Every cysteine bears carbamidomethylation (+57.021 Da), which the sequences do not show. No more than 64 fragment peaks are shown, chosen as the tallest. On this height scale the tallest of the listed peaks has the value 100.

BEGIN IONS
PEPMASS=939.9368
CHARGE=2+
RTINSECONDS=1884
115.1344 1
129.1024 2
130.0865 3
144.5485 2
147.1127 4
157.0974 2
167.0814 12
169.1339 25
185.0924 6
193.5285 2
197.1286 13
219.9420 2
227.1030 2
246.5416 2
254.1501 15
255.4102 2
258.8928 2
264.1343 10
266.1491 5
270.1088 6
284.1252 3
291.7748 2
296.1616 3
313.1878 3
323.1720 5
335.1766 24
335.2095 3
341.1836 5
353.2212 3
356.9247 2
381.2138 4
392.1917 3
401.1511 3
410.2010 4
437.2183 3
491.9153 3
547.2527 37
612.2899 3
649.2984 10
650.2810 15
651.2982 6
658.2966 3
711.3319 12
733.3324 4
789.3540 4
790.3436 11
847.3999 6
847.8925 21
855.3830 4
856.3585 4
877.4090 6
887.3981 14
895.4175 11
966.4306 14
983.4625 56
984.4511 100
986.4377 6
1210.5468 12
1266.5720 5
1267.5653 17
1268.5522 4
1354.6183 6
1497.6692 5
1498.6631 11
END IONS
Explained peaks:
129.1024 y1-H2O
130.0865 y1-NH3
147.1127 y1
157.0974 a2
167.0814 b2-H2O
169.1339 PV-CO internal
185.0924 b2
197.1286 PV internal
227.1030 PE internal
254.1501 a3
264.1343 b3-H2O
270.1088 PDG internal
284.1252 GPE internal
335.1766 y3
341.1836 SPVG internal
353.2212 a4
381.2138 b4
401.1511 PDGM internal
547.2527 y5
612.2899 b7
658.2966 y6-H2O
733.3324 y7
790.3436 y8
847.8925 y18^2
877.4090 b10-H2O
887.3981 y9
895.4175 b10
966.4306 y10-H2O
984.4511 y10
1210.5468 y12
1267.5653 y13
1354.6183 y14
1498.6631 y16
Candidate sequences:
- PSPVGSSGPEPPGGQ(+0.98)PDGMK [highly likely]
Chemical formula: C79H123N21O30S
Calculated mass: 1877.8465 Da
Error: +6.7 ppm
Explained intensity: 69%
Backbone bonds with an ion: 12 of 19
Species: Homo sapiens
Measured neutral mass: 1877.859 Da

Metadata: The material is from Homo sapiens. Digestion protease: trypsin. Fragmentation was done with HCD.